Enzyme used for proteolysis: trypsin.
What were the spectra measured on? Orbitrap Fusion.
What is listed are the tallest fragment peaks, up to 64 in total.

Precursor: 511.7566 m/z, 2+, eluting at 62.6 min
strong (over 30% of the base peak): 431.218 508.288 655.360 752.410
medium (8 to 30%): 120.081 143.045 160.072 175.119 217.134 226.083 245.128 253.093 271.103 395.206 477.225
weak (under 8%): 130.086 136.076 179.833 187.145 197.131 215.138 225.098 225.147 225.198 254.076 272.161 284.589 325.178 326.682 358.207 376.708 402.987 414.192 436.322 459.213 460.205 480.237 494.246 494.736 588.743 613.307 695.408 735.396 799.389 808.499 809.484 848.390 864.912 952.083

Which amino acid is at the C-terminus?
Arginine, R.

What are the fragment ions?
{"175.119": "y1", "395.206": "y3", "508.288": "y4", "655.360": "y5", "752.410": "y6", "376.708": "y6^2", "143.045": "b1", "271.103": "b2", "848.390": "b7", "253.093": "b2-H2O", "254.076": "b2-NH3", "217.134": "int(PF-CO)", "245.128": "int(PF)", "120.081": "immonium F", "136.076": "immonium Y"}

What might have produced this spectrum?
[Formyl]-NQPFLGYR (85%)

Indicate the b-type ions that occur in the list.
b1, b2 and b7.

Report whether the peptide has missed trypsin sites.
There are none.

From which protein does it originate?
Long-chain fatty acid transport protein 5 (Slc27a5, Q4LDG0), residues 501 to 508.

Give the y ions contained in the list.
y1, y3, y4, y5 and y6.